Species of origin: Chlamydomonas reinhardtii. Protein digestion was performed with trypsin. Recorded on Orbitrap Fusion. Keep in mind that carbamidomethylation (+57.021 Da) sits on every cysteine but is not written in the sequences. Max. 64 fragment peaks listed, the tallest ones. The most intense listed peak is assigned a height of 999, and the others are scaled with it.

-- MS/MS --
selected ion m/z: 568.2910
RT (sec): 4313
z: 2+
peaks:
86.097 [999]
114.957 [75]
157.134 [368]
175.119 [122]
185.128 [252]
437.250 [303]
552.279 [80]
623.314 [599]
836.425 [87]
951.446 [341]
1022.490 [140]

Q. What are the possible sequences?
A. LADNVADYVR
How sure: 99%

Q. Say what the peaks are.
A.
175.119,y1
437.250,y3
552.279,y4
623.314,y5
836.425,y7
951.446,y8
1022.490,y9
185.128,b2
157.134,a2
86.097,imm L/I